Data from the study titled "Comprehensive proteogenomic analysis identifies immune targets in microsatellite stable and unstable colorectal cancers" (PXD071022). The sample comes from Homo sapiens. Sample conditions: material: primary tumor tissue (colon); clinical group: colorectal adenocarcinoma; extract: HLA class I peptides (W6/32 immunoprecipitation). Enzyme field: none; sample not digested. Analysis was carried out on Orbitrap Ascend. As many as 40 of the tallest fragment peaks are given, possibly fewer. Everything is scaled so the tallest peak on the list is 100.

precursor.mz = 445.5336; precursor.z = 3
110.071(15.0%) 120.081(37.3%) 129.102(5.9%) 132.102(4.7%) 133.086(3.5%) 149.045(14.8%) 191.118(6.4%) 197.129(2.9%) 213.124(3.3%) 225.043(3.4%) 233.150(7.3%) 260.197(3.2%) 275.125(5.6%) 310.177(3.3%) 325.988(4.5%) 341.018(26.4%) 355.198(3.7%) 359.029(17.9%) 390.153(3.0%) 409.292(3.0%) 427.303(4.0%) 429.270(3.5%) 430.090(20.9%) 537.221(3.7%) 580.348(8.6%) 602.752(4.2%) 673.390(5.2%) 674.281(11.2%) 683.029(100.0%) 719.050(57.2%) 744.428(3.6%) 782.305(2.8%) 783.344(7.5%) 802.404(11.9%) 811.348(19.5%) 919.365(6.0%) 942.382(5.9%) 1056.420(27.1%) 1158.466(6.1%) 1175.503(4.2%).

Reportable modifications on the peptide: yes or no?
No.

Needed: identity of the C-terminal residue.
Leucine or isoleucine [L/I].

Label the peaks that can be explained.
132.102,y1
275.125,b2
390.153,b3
537.221,b4
674.281,b5
942.382,b7
1056.420,b8
110.071,Imm-H
120.081,Imm-F

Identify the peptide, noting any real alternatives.
HHDFHHMNFI
Confidence: 0.99